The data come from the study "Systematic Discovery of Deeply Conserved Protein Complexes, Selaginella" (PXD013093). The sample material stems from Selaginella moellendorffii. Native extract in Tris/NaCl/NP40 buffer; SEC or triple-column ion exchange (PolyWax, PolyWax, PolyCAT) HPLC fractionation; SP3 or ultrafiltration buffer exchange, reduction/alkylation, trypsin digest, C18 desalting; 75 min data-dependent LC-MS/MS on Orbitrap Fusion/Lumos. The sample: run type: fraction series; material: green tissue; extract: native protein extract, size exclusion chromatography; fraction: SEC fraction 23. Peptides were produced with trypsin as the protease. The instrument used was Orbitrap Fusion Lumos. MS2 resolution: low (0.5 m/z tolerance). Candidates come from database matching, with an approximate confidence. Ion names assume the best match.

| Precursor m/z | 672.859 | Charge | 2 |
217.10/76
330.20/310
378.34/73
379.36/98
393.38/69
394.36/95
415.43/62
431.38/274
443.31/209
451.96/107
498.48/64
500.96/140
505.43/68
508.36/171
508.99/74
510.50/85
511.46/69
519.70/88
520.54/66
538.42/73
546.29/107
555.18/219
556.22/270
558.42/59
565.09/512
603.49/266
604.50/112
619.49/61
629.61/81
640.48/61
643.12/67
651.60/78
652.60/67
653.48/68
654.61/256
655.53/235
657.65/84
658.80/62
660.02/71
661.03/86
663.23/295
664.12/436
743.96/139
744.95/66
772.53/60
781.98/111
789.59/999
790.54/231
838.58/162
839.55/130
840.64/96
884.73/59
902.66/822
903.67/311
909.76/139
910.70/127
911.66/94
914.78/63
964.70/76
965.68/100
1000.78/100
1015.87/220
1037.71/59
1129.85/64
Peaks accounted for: b2 (217.10) | b3 (330.20) | a4 (415.43) | y3 (431.38) | b4 (443.31) | y8²⁺ (451.96) | y9²⁺ (508.36) | b5-H2O (538.42) | y4 (546.29) | b5 or y10-H2O²⁺ (556.22) | y10²⁺ (565.09) | y5 (603.49) | y5+i (604.50) | y11²⁺ (629.61) | b6-H2O (653.48) | precursor-H2O²⁺ (664.12) | y7-NH3 (772.53) | y7 (789.59) | y7+i (790.54) | y8-H2O (884.73) | y8 (902.66) | y8+i (903.67) | b9 (914.78) | y9 (1015.87)
Peptide call: SELLLDAGDQKR (prob. 99%)
Explained intensity: 59%; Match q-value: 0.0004; Stretches of unproven order: D6-A7, Q10-R12